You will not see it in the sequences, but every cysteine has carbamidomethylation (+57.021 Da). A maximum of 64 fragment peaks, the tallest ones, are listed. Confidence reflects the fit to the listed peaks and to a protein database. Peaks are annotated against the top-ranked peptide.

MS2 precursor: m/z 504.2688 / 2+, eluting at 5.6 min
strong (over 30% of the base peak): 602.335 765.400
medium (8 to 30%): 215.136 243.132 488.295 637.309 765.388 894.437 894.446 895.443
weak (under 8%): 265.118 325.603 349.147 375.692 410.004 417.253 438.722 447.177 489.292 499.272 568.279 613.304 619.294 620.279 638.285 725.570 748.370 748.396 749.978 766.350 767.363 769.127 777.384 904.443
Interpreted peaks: a2 (215.136) | b2 (243.132) | internal-YNA (349.147) | y3 (417.253) | y7-H2O²⁺ (438.722) | y4 (488.295) | y5 (602.335) | y6-NH3 (748.370) | y6 (765.400) | y7 (894.446)
Ranked matches:
1) LEYNANRK (prob. 0.99)
Modified residues: none | Elemental formula: C43H70N14O14 | Monoisotopic mass: 1006.5196 Da | Precursor mass error: +3.4 ppm | Share of listed intensity explained: 62% | Bond coverage: 5 of 7 | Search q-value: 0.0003 | Neutral mass: 1006.523 Da

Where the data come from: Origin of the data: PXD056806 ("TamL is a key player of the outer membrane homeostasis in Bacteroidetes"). The sample was prepared from Flavobacterium johnsoniae. Sample details: medium: CYE medium. The peptides result from digestion with trypsin. The instrument in this experiment was timsTOF Pro.